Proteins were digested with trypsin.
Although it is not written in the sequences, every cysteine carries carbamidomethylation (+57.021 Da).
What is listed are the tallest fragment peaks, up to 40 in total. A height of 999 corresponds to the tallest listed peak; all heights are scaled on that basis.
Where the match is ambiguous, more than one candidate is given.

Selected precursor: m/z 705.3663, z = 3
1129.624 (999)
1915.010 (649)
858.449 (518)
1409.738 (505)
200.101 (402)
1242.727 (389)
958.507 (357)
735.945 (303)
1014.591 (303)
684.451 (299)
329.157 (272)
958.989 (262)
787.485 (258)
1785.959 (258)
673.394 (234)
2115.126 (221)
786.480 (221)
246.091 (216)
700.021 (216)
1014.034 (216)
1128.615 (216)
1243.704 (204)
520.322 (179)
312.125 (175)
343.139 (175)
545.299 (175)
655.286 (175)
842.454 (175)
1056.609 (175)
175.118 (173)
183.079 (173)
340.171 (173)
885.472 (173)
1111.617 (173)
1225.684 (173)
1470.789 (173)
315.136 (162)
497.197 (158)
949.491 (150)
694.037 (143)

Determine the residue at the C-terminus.
Arginine, written R.

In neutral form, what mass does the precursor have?
2113.077 Da, from (m/z − 1.00728) × 3.

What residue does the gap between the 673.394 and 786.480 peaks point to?
The spacing comes out at 113.086. That corresponds to leucine or isoleucine (L/I), residue mass 113.084.

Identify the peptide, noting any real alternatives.
AQEANMNLLDEVLKQEIR
Conf.: 0.99

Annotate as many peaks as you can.
y1 = 175.12 | b2-NH3 = 183.08 | b2 = 200.10 | internal NM = 246.09 | b3-NH3 = 312.13 | b5-NH3 = 497.20 | y4 = 545.30 | y5 = 673.39 | y6 = 786.48 | y16-NH3²⁺ = 949.49 | y8 = 1014.59 | y9-H2O = 1111.62 | y9 = 1129.62 | y10-NH3 = 1225.68 | y10 = 1242.73 | y15 = 1785.96 | y16 = 1915.01